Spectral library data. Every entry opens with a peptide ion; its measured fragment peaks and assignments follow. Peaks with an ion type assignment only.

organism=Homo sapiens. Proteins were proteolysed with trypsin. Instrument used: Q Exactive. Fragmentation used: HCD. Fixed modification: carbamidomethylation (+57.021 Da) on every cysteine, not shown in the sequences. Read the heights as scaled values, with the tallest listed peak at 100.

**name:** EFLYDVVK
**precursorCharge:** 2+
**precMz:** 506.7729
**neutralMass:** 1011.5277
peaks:
72.081(18.3) imm V
84.044(8.4) imm E-H2O
84.081(7.6) imm K-NH3
86.096(100.0) imm L/I
102.054(6.6) a1
120.080(32.8) imm F
129.101(13.2) y1-H2O
130.085(9.9) y1-NH3
136.075(27.1) imm Y
147.112(22.5) y1
171.148(1.5) internal-VV-CO
187.106(3.2) internal-DV-CO
199.143(1.2) internal-VV
215.101(5.5) internal-DV
228.169(2.4) y2-H2O
246.179(26.0) y2
249.122(30.7) a2
249.159(6.8) internal-LY-CO
259.105(7.2) b2-H2O
277.117(6.2) b2
277.153(4.0) internal-LY
279.095(10.4) internal-YD
314.169(2.8) internal-DVV
345.247(11.3) y3
368.713(1.7) y6^2+
372.188(5.2) b3-H2O
378.163(18.0) internal-YDV
392.178(16.8) internal-LYD
460.273(25.6) y4
477.230(3.7) internal-YDVV
491.247(5.5) internal-LYDV
623.335(43.5) y5
736.418(20.8) y6
883.481(1.4) y7
Probability correct: 99%

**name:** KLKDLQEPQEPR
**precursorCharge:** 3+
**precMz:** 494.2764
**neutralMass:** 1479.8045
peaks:
102.054(11.0) imm E
175.118(7.5) y1
255.144(8.9) y2-NH3
272.169(66.6) y2
305.151(8.9) y5-NH3^2+
313.664(38.8) y5^2+
355.158(8.7) internal-QEP
357.211(3.2) internal-LKD
401.214(11.0) y3
419.733(3.2) b7-NH3^2+
485.302(3.0) b4
529.270(19.3) y4
626.320(100.0) y5
709.425(2.8) b6-NH3
737.350(11.7) y6-H2O
755.362(13.4) y6
855.483(6.3) b7
Probability correct: 99%

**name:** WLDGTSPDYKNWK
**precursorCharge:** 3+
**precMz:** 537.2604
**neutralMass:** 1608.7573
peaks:
129.102(31.2) y1-H2O
130.086(11.5) y1-NH3
136.075(25.2) imm Y
147.112(16.9) y1
159.091(100.0) imm W
185.092(11.1) internal-SP
213.086(15.5) internal-PD
228.097(16.6) internal-GTS-H2O
246.107(5.3) internal-GTS
256.091(24.1) internal-DGT-H2O
272.174(71.2) a2
274.103(15.9) internal-DGT
300.170(5.5) b2
333.192(14.3) y2
369.700(18.0) y5^2+
447.233(31.3) y3
475.739(50.4) y7^2+
504.245(12.9) internal-PDYK
510.243(10.6) y8-H2O^2+
519.255(24.9) y8^2+
531.583(4.9) precursor-NH3^3+
575.331(17.7) y4
598.290(12.5) y10^2+
618.286(6.0) internal-PDYKN
655.807(14.7) y11^2+
712.347(5.7) y12^2+
712.847(6.3) y12^2+ 13C
738.390(41.5) y5
804.362(12.0) internal-PDYKNW
853.417(15.6) y6
933.451(11.3) y7-NH3
950.471(74.9) y7
1037.501(24.4) y8
Probability correct: 99%

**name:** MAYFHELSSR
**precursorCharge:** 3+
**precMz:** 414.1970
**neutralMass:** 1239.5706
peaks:
86.096(36.3) imm L/I
102.055(4.3) imm E
104.053(100.0) imm M
110.071(84.4) imm H
112.087(5.0) imm R-NH3
120.080(41.4) imm F
136.075(54.2) imm Y
158.092(4.6) y1-NH3
175.089(32.6) a2
175.118(16.0) y1
203.084(7.1) b2
207.111(31.9) internal-AY-CO
235.106(17.7) internal-AY
249.097(2.5) internal-HE-H2O
257.138(7.5) internal-FH-CO
262.149(4.8) y2
267.107(9.4) internal-HE
285.133(20.7) internal-FH
287.642(5.7) y5-NH3^2+
332.155(5.1) y3-NH3
349.181(19.8) y3
364.686(71.1) y6^2+
438.220(26.1) y7^2+
448.196(5.9) internal-YFH
462.264(45.2) y4
519.753(9.6) y8^2+
555.269(15.5) y9^2+
573.299(9.3) y5-H2O
591.306(75.5) y5
728.365(47.1) y6
875.430(20.4) y7
Probability correct: 99%

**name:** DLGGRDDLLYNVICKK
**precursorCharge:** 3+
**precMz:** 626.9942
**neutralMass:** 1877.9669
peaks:
130.085(21.8) y1-NH3
136.075(75.8) imm Y
147.111(26.6) y1
201.122(58.2) a2
229.116(9.8) b2
274.121(8.2) internal-IC
275.207(7.1) y2
278.110(14.1) internal-YN
289.132(19.0) internal-CK
435.233(36.5) y3
462.753(16.4) y7^2+
548.320(35.5) y4
647.393(28.0) y5
729.308(71.9) b7
761.428(50.5) y6
825.934(28.6) y14^2+
842.394(100.0) b8
924.494(37.7) y7
927.487(18.0) a9
955.478(77.7) b9
1118.551(15.8) b10
1232.567(8.2) b11
Probability correct: 99%